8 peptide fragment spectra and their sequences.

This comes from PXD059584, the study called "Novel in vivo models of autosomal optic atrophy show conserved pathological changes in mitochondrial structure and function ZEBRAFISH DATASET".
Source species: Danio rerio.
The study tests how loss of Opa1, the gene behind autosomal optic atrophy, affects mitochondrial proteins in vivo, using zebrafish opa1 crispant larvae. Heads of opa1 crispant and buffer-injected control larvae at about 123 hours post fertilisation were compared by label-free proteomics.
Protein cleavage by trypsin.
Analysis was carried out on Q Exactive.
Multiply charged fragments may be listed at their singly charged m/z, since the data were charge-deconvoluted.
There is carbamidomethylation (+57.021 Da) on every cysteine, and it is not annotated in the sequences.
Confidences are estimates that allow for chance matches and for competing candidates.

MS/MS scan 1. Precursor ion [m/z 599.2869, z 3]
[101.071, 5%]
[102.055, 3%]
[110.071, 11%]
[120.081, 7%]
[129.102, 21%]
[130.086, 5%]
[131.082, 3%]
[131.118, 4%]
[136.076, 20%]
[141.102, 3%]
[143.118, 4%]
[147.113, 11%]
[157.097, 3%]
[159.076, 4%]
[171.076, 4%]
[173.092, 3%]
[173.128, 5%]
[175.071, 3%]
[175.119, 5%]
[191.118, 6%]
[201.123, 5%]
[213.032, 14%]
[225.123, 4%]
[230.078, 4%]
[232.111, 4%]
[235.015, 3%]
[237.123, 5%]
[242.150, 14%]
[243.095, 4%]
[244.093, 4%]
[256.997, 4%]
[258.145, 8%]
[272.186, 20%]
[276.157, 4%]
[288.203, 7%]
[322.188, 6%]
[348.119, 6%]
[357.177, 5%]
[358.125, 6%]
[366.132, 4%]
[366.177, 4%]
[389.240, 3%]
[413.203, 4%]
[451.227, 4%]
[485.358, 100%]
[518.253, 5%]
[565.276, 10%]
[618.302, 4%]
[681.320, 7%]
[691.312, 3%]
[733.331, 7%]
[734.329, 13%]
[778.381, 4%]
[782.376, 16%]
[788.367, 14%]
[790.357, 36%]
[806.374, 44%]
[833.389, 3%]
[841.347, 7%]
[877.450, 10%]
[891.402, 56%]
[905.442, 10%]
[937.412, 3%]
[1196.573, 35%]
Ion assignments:
ion	m/z
y1 +K	147.113
y2 +E	276.157
y3 +L	389.240
y5 +DN	618.302
y6 +D	733.331
y7 +G	790.357
y8 +T	891.402
b3 +IAH	322.188
b4 +E	451.227
b6 +GG	565.276
b9 +PSG	806.374
b10 +V	905.442
y1-H2O	129.102
y1-NH3	130.086
y2-H2O	258.145
b8-H2O²⁺	366.177
b9-H2O	788.367
a9	778.381
a10	877.450
internal-EGG	244.093
internal-NLE	357.177
immonium E	102.055
immonium H	110.071
Suggested sequence: IAHEGGPSGVTGDDNLEK - firm, 99%
Elemental formula: C74H118N22O30
Mass error: +0.3 ppm
Bond coverage: 11 of 17
Order not fixed by the main ion series: I1-H3, P7-G9, D14-N15

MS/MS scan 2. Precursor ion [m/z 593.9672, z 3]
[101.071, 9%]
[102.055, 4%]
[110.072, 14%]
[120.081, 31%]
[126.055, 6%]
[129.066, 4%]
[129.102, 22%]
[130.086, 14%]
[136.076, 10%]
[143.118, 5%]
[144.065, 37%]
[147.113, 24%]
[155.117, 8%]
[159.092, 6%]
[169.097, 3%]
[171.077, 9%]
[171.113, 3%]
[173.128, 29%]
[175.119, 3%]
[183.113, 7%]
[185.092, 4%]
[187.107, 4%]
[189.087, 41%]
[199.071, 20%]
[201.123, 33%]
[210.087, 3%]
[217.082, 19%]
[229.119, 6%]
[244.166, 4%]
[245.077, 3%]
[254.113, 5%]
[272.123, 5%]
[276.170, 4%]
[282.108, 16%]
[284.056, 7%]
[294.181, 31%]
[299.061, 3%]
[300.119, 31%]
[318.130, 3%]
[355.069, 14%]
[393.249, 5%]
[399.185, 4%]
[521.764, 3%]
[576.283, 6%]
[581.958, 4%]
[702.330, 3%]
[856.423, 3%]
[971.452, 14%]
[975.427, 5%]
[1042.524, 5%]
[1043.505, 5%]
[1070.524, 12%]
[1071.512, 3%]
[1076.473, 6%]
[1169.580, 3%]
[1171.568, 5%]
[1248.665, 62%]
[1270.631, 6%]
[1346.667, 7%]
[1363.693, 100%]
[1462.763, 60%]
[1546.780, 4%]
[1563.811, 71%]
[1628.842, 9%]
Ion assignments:
ion	m/z
y1 +K	147.113
y2 +F	294.181
y3 +V	393.249
y11	1248.665
y12 +D	1363.693
y13 +V	1462.763
y14 +T	1563.811
b2 +DT	217.082
b3 +T	318.130
b7	702.330
y1-H2O	129.102
y1-NH3	130.086
y2-H2O	276.170
y12-NH3	1346.667
y14-NH3	1546.780
b2-H2O	199.071
b3-H2O	300.119
b4-H2O	399.185
a2	189.087
internal-GL-CO	143.118
internal-GL	171.113
internal-TV-CO	173.128
internal-TV-H2O	183.113
internal-TV	201.123
internal-VDG	272.123
immonium Q	101.071
immonium E	102.055
immonium F	120.081
Suggested sequence: DTTVDGLSRGEQQVFK - firm, 99%
Elemental formula: C75H122N22O28
Mass error: -0.1 ppm
Bond coverage: 8 of 15
Order not fixed by the main ion series: D1-T2, G6-L7, S8-Q13

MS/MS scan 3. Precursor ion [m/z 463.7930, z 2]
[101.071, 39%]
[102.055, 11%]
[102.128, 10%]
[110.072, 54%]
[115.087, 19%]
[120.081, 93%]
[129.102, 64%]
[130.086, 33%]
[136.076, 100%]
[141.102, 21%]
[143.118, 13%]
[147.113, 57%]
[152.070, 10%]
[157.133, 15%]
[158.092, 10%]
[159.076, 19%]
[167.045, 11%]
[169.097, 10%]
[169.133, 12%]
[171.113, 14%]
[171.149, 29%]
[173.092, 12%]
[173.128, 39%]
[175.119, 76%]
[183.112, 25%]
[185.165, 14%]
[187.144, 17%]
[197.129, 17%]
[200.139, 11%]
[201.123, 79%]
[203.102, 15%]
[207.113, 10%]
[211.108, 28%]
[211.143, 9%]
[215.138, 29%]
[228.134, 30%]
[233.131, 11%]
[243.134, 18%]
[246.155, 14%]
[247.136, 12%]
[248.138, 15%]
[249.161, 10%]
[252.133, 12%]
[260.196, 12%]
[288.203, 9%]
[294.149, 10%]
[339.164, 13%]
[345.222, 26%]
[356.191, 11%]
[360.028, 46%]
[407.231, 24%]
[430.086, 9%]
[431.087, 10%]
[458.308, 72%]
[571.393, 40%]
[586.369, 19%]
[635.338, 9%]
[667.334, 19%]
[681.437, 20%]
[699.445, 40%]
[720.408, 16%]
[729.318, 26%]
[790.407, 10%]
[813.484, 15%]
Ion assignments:
ion	m/z
y1 +R	175.119
y2 +A	246.155
y3 +V	345.222
y4 +L	458.308
y5 +I	571.393
y6 +Q	699.445
y7 +N	813.484
b2 +LN	228.134
b3 +Q	356.191
b6 +ILV	681.437
y1-NH3	158.092
b2-NH3	211.108
b3-NH3	339.164
a2	200.139
immonium Q	101.071
Suggested sequence: LNQILVAR - firm, 99%
Elemental formula: C41H75N13O11
Mass error: +0.6 ppm
Bond coverage: 7 of 7
Order not fixed by the main ion series: none

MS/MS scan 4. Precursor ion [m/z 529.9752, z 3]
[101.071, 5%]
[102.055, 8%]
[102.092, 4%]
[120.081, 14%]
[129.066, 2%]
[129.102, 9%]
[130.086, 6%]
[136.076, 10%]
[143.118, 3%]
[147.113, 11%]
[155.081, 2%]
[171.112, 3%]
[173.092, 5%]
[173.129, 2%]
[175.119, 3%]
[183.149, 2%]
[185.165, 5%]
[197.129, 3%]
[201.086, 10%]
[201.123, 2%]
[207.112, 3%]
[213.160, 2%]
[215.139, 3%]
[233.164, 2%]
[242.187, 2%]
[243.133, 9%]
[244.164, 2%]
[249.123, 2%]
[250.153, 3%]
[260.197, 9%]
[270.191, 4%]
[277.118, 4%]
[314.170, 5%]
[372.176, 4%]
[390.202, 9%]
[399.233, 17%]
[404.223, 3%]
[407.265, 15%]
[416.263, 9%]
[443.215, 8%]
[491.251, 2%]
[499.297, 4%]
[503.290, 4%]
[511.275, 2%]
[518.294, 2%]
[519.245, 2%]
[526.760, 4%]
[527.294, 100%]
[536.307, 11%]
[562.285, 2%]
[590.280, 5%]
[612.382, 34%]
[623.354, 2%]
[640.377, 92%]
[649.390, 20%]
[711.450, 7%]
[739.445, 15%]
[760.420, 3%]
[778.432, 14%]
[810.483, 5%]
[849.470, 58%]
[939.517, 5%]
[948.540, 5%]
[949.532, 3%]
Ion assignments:
ion	m/z
y1 +K	147.113
y2 +L	260.197
y3 +F	407.265
y4 +E	536.307
y5 +I	649.390
y6 +E	778.432
y7 +A	849.470
y8 +V	948.540
b2 +RI	270.191
b3 +E	399.233
b4 +Q	527.294
b5 +L	640.377
b6 +V	739.445
b7 +A	810.483
b8 +E	939.517
y1-H2O	129.102
y1-NH3	130.086
y2-H2O	242.187
y4-H2O	518.294
y6-H2O	760.420
b5-NH3	623.354
a4	499.297
a5	612.382
a6	711.450
internal-VA-CO	143.118
internal-VA	171.112
internal-AE-CO	173.092
internal-LV-CO	185.165
internal-AE	201.086
internal-LV	213.160
internal-IE-CO	215.139
internal-IE	243.133
internal-EF-CO	249.123
internal-EF	277.118
internal-AEI	314.170
internal-EIE	372.176
internal-IEF	390.202
internal-AEIE	443.215
internal-EIEF	519.245
immonium Q	101.071
immonium E	102.055
immonium F	120.081
Suggested sequence: RIEQLVAEIEFLK - firm, 99%
Elemental formula: C73H122N18O21
Mass error: +0.4 ppm
Bond coverage: 11 of 12
Order not fixed by the main ion series: R1-I2

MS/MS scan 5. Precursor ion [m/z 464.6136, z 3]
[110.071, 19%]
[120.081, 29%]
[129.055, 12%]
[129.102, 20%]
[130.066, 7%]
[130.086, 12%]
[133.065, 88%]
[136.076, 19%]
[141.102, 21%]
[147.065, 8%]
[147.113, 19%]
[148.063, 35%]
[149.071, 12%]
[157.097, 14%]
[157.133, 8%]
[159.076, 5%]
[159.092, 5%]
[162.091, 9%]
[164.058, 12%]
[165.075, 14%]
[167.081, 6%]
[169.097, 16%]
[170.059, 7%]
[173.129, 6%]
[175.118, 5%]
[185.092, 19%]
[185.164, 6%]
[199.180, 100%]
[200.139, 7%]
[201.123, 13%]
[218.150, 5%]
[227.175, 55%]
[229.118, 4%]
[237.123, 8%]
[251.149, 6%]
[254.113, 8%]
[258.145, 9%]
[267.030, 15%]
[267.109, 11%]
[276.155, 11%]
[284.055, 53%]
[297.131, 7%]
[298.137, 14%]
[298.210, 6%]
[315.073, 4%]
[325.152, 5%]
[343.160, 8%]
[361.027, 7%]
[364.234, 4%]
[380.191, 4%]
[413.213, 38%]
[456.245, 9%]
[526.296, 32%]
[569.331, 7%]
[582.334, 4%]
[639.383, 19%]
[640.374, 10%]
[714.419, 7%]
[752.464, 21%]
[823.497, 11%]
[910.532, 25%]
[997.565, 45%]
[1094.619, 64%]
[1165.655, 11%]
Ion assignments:
ion	m/z
y1 +K	147.113
y2 +E	276.155
y3 +H	413.213
y4 +I	526.296
y5 +I	639.383
y6 +L	752.464
y7 +A	823.497
y8 +S	910.532
y9 +S	997.565
y10 +P	1094.619
y11 +A	1165.655
b2 +LL	227.175
b3 +A	298.210
b6 +PSS	569.331
y1-H2O	129.102
y1-NH3	130.086
y2-H2O	258.145
y2-NH3²⁺	130.066
a2	199.180
internal-AP-CO	141.102
internal-PS-CO	157.097
internal-SA	159.076
internal-PS-H2O	167.081
internal-AP	169.097
internal-PS	185.092
internal-IH	251.149
internal-HE	267.109
internal-APSS	343.160
internal-IIH	364.234
internal-IHE	380.191
internal-PSSAL	456.245
immonium H	110.071
Suggested sequence: LLAPSSALIIHEK - firm, 99%
Elemental formula: C64H110N16O18
Mass error: +0.4 ppm
Bond coverage: 11 of 12
Order not fixed by the main ion series: none

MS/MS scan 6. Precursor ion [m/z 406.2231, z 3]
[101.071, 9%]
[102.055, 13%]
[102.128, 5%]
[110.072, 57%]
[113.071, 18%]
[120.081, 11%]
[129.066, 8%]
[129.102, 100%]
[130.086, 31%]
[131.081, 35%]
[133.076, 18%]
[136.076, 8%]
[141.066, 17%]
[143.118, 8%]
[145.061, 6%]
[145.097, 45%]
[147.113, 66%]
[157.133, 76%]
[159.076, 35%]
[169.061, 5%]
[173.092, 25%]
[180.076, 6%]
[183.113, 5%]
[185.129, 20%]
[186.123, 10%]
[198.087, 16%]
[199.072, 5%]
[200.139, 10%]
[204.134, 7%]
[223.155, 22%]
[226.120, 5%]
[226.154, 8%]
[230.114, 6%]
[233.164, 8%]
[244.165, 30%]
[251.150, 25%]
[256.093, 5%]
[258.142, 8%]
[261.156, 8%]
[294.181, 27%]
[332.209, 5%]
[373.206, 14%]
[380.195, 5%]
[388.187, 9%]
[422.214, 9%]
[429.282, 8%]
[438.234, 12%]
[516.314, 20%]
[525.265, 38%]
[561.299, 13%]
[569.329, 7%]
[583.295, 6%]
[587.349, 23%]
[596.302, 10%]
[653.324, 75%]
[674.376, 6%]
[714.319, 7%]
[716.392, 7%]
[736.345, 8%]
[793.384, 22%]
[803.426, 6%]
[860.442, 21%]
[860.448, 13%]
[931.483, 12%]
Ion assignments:
ion	m/z
y1 +K	147.113
y2 +P	244.165
y4 +GK	429.282
y5 +S	516.314
y6 +A	587.349
y6²⁺	294.181
y7 +E	716.392
y8 +S	803.426
y9 +G	860.448
y10 +A	931.483
b2 +AL	185.129
y1-H2O	129.102
y1-NH3	130.086
y2-H2O	226.154
y9-NH3²⁺	422.214
a2	157.133
internal-TAG	230.114
immonium E	102.055
Suggested sequence: ALTAGSEASGKPK - firm, 99%
Elemental formula: C51H89N15O19
Mass error: +1.3 ppm
Bond coverage: 10 of 12
Order not fixed by the main ion series: A1-L2, G10-K11

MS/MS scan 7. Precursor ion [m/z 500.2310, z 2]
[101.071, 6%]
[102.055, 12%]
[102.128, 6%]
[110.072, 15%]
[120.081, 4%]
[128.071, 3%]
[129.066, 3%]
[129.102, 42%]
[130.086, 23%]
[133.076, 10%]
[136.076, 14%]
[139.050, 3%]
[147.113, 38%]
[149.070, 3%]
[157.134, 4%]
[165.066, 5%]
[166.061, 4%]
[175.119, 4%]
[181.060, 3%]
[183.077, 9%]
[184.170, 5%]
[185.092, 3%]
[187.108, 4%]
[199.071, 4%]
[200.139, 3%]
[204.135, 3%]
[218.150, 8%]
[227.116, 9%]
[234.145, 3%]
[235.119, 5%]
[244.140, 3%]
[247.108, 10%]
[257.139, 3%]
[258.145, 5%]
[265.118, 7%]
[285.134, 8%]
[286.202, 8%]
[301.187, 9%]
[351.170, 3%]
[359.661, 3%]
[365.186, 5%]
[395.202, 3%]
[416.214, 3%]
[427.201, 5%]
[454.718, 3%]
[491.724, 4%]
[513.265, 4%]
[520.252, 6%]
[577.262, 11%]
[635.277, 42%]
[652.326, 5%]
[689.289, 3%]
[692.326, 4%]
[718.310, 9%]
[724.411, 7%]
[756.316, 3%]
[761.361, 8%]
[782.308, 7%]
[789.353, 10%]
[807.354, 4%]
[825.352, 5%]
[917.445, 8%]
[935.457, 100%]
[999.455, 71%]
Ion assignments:
ion	m/z
y1 +K	147.113
y2 +A	218.150
y3 +M(ox)	365.186
y6 +FED	756.316
b2 +SR	244.140
b4 +FE	520.252
b5 +D	635.277
b6 +M(ox)	782.308
y1-H2O	129.102
y1-NH3	130.086
y2-H2O	200.139
y3-CH4SO	301.187
y4-CH4SO	416.214
y6-CH4SO	692.326
b2-NH3	227.116
b7-CH4SO	789.353
parent-NH3²⁺	491.724
parent	999.455
immonium E	102.055
immonium F	120.081
Suggested sequence: SRFEDM(ox)AK - firm, 99%
Elemental formula: C41H66N12O15S
Mass error: -1.7 ppm
Bond coverage: 5 of 7
Order not fixed by the main ion series: S1-R2, F3-E4

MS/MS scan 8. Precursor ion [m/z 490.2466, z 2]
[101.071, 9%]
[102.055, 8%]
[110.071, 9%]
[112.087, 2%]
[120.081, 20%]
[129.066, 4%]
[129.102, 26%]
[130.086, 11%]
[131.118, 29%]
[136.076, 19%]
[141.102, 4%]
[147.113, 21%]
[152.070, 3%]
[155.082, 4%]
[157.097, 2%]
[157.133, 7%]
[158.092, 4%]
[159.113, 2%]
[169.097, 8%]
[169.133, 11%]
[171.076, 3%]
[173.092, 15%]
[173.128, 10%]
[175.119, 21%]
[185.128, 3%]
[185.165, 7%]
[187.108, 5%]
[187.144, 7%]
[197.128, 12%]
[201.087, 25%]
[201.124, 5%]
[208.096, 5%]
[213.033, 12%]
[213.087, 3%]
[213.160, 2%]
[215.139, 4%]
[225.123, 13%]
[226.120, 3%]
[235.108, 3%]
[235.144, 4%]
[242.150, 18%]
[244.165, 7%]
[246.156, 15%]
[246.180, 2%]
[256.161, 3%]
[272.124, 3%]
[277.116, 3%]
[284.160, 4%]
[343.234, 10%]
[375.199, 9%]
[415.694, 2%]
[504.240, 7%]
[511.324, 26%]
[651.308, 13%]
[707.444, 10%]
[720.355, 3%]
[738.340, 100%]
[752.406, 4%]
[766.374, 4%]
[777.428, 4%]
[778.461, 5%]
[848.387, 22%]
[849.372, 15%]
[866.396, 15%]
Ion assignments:
ion	m/z
y1 +R	175.119
y2 +A	246.156
y3 +E	375.199
y4 +E	504.240
y5 +F	651.308
y6 +S	738.340
y7 +Q	866.396
b2 +IQ	242.150
y1-NH3	158.092
y7-H2O	848.387
y7-NH3	849.372
b2-NH3	225.123
internal-EA-CO	173.092
internal-EA	201.087
internal-SF	235.108
internal-FE	277.116
immonium Q	101.071
immonium E	102.055
immonium R-NH3	112.087
immonium F	120.081
Suggested sequence: IQSFEEAR - firm, 99%
Elemental formula: C42H66N12O15
Mass error: +1.6 ppm
Bond coverage: 7 of 7
Order not fixed by the main ion series: none